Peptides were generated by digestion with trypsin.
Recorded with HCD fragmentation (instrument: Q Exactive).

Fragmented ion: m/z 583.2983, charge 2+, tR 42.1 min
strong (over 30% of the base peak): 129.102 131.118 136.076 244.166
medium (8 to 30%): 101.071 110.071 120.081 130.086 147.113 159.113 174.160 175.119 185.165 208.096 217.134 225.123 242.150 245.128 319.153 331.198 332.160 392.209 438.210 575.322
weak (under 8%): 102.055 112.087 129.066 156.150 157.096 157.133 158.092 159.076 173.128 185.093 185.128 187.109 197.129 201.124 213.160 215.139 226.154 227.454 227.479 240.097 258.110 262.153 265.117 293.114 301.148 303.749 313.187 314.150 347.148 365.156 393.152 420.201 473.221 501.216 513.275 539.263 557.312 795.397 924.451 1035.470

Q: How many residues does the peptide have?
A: It has 10 residues.

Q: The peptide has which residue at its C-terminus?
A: Lysine, K.

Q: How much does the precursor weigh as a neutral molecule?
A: 1164.582 Da, calculated as (m/z − 1.00728) × 2.

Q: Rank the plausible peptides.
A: {"LQEGYPFSPK": "99%"}

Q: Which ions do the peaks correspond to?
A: 129.102 is y1-H2O, 136.076 is Y immonium, 244.166 is y2, 575.322 is y5, 147.113 is y1, 331.198 is y3, 332.160 is PFS internal, 242.150 is b2, 120.081 is F immonium, 130.086 is y1-NH3, 225.123 is b2-NH3, 101.071 is Q immonium, 102.055 is E immonium, 226.154 is y2-H2O, 924.451 is y8, 795.397 is y7, 314.150 is PFS-H2O internal, 557.312 is y5-H2O, 1035.470 is y9-NH3, 313.187 is y3-H2O

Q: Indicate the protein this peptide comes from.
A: asparagine--tRNA ligase (AsnRS-m, Q7JZR5), residues 104 to 113.